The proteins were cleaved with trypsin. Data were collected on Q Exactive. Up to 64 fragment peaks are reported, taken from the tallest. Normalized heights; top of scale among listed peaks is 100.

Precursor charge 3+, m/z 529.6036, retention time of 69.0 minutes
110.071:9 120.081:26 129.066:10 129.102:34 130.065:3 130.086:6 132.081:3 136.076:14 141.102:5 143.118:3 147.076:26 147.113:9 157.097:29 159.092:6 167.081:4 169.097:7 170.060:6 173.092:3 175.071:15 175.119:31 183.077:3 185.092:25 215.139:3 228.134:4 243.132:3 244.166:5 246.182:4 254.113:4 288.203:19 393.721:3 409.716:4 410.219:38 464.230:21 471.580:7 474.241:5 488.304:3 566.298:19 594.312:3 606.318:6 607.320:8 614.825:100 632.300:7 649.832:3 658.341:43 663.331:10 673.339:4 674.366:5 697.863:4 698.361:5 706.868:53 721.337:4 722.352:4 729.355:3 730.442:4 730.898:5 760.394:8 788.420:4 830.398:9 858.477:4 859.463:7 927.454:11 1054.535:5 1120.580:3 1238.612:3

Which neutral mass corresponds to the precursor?
In daltons, 1585.789, from (m/z − 1.00728) × 3.

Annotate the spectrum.
614.825 y10^2; 706.868 y12^2; 658.341 y11^2; 175.119 y1; 157.097 int(SP-CO); 120.081 immonium F; 147.076 a2; 185.092 int(SP); 566.298 y9^2; 175.071 b2; 471.580 y12^3; 169.097 int(PA); 606.318 y10-NH3^2; 698.361 y12-NH3^2; 474.241 y7^2; 141.102 int(PA-CO); 167.081 int(SP-H2O); 673.339 y5-NH3; 409.716 y6^2; 254.113 b3-H2O; 697.863 y12-H2O^2; 243.132 int(LE); 649.832 y11-NH3^2; 215.139 int(LE-CO)

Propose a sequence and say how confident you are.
{"SSPSPALEQPFRDR": "almost certain"}
Probable co-eluting peptide: KGVAINFVKNDDIR, charge 3, m/z 530.30; its peaks: 288.203 y2; 632.300 y5; 760.394 y6; 859.463 y7; 1120.580 y9